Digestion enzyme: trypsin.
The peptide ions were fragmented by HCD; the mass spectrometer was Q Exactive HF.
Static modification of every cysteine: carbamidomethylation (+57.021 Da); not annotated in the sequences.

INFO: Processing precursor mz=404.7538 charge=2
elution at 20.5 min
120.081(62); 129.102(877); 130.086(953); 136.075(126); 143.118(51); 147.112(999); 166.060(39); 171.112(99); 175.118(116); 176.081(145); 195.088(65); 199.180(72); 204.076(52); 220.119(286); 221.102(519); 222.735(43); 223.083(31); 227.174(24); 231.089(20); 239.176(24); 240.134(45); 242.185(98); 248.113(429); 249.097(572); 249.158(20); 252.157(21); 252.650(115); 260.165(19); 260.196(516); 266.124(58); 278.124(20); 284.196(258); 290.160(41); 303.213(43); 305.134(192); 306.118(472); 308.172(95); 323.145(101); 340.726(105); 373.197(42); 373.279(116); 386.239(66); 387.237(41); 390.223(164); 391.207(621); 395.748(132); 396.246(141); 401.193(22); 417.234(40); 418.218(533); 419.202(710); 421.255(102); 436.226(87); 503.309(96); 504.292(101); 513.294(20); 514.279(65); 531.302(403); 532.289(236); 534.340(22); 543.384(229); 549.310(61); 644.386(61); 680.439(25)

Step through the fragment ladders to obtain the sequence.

The 2+ precursor at m/z 404.7538 corresponds to a neutral mass of 807.493 Da.

y ions in order from the C-terminus, measured from water plus a proton (19.018):
y1 147.112: +128.094 = K
y2 260.196: +113.084 = L/I
y3 373.279: +113.083 = L/I
y5 543.384: +170.105 = a gap (could be A + V, or G + L/I, in either order)
y6 680.439: +137.055 = H
Spacing between the final y ion and MH+: 128.06 = Q

b series, N-terminal residue first, counted from a proton (1.007):
b2 266.124: +265.117 = a gap (could be H + Q, in either order)
b3 323.145: +57.021 = G
b4 436.226: +113.081 = L/I
b5 549.310: +113.084 = L/I
Difference between MH+ less water and the last b ion: 241.18 = a gap (could be K + L/I, in either order)

The matched sequence, QHGIILK, has a theoretical mass of 807.497 Da. The steps do not tell L from I, so the letters chosen there are not shown by the ladders.

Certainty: 99%
Fragment assignments:
mz,ion
129.102,y1-H2O
130.086,y1-NH3
143.118,int. GI-CO
147.112,y1
171.112,int. GI
195.088,int. HG
199.180,int. II-CO
227.174,int. II
242.185,y2-H2O
248.113,b2-H2O
249.097,b2-NH3
260.196,y2
266.124,b2
284.196,int. GII
305.134,b3-H2O
306.118,b3-NH3
308.172,int. HGI
323.145,b3
340.726,y6++
373.279,y3
395.748,prec-H2O++
418.218,b4-H2O
419.202,b4-NH3
421.255,int. HGII
436.226,b4
531.302,b5-H2O
532.289,b5-NH3
543.384,y5
549.310,b5
644.386,b6-H2O
680.439,y6